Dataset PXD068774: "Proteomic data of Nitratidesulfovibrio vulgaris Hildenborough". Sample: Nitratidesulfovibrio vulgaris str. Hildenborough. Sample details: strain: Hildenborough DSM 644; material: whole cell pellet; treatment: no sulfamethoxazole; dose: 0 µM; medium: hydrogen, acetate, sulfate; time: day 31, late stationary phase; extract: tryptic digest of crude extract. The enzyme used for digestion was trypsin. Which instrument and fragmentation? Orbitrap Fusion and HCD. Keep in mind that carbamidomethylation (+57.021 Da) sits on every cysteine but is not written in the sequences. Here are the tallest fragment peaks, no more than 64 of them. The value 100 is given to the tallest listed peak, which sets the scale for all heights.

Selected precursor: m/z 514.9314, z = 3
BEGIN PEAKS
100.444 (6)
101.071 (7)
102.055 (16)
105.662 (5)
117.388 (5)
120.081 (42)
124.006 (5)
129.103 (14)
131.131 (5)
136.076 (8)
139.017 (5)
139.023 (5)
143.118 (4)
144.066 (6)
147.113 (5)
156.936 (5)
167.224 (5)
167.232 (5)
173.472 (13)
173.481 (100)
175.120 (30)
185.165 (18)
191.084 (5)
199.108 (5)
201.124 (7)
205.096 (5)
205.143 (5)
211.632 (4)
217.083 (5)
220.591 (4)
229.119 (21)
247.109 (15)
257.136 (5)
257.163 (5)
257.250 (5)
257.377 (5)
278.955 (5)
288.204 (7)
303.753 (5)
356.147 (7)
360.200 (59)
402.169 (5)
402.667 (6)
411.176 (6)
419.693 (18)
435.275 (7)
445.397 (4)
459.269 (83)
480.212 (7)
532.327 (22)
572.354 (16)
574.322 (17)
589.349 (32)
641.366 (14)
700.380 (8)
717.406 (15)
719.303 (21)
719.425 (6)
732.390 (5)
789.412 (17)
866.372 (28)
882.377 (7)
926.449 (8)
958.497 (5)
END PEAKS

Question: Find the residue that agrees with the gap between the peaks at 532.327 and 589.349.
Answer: Subtraction gives 57.022, which matches the residue mass of glycine (G) (57.021).

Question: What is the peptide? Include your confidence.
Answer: {"IDLPEEEQGPFLR": "99%"}

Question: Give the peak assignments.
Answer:
175.120: y1
288.204: y2
435.275: y3
532.327: y4
589.349: y5
717.406: y6
229.119: b2
700.380: y6-NH3
201.124: a2
356.147: int. PEE
101.071: imm Q
102.055: imm E
120.081: imm F

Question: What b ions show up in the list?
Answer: b2.

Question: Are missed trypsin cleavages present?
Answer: Zero missed sites.

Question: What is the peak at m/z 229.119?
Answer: The peak at m/z 229.119 belongs to b2, i.e. the first 2 residues (ID), charge 1+.

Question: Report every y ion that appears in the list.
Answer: y1, y2, y3, y4, y5 and y6.